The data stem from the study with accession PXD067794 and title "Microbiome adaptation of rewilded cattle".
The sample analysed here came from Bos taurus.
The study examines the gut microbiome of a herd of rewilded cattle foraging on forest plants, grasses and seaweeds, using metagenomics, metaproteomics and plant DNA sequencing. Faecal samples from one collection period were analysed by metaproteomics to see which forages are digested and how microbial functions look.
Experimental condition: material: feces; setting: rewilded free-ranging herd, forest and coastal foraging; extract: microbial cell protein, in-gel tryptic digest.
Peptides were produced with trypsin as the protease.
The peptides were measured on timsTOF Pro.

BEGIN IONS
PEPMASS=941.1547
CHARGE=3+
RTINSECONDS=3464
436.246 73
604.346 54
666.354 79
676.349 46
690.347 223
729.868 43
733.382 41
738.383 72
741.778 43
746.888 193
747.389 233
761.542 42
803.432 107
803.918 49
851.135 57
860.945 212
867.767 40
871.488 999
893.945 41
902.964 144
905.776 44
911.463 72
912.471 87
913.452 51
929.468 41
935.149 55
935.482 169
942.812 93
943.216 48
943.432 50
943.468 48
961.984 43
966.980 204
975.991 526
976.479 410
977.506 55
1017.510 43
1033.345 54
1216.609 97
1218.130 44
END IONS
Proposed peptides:
1) SSVLSVNGKTENYILDTEPGLQESLK, 0.90
Explained intensity: 68%
Backbone bonds with an ion: 8 of 25
Source protein: Transmembrane and immunoglobulin domain-containing protein 1 (TMIGD1, Q3T113)
Location: 28-53
Measured neutral mass: 2820.442 Da
Residues the ladder does not order: S1-L4, S5-N12, P19-K26
Peak labels:
m/z 436.246: y8^2
m/z 690.347: b13^2
m/z 738.383: b14-NH3^2
m/z 746.888: b14^2
m/z 747.389: b14^2+i
m/z 803.432: b15^2
m/z 860.945: b16^2
m/z 871.488: y8
m/z 902.964: b17-NH3^2
m/z 911.463: b17^2
m/z 935.149: prec-H2O^3
m/z 935.482: prec-NH3^3
m/z 966.980: b18-H2O^2
m/z 975.991: b18^2
m/z 1216.609: b12
m/z 1218.130: y22^2